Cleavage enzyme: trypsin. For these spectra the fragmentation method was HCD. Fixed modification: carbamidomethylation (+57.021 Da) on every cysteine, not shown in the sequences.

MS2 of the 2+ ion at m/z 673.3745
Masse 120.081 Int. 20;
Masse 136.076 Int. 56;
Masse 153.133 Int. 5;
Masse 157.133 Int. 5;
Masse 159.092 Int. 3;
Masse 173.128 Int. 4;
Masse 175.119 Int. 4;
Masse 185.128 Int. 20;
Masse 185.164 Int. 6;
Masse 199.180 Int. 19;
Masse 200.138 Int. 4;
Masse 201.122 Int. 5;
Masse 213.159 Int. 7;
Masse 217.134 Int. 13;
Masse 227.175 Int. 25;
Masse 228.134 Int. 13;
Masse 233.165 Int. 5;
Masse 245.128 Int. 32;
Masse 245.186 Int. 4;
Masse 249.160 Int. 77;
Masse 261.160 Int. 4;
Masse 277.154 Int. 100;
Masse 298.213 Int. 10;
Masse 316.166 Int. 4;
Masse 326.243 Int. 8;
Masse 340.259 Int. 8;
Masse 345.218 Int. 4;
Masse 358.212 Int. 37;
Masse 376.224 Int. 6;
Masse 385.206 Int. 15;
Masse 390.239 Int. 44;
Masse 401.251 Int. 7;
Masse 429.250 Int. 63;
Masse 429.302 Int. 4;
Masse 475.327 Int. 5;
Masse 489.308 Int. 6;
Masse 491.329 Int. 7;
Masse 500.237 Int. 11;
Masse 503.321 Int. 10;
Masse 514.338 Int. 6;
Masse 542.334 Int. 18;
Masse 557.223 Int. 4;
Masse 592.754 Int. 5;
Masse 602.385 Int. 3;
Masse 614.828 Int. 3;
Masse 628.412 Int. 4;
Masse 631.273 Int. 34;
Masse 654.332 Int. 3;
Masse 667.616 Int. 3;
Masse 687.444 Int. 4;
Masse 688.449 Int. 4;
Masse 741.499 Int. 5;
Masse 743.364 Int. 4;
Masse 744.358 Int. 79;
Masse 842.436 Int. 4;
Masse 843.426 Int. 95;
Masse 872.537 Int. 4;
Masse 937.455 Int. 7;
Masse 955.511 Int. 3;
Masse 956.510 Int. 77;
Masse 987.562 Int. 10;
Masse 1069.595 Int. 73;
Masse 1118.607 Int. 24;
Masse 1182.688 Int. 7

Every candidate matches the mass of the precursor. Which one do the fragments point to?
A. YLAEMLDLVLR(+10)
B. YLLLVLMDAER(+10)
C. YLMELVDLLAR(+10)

Final answer: B, YLLLVLMDAER(+10). The b and y ion matches total 5 for A, 13 for B and 4 for C.

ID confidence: 0.99
Labelled peaks:
* 277.154 = b2
* 843.426 = y7
* 744.358 = y6
* 249.160 = a2
* 956.510 = y8
* 1069.595 = y9
* 136.076 = imm. Y
* 390.239 = b3
* 631.273 = y5
* 245.128 = LM internal
* 227.175 = LL internal
* 185.128 = y1
* 199.180 = LL-CO internal
* 385.206 = y3
* 217.134 = LM-CO internal
* 500.237 = y4
* 503.321 = b4
* 326.243 = LLV internal
* 340.259 = LLL internal
* 1182.688 = y10
* 213.159 = LV internal
* 185.164 = LV-CO internal
* 475.327 = a4
* 602.385 = b5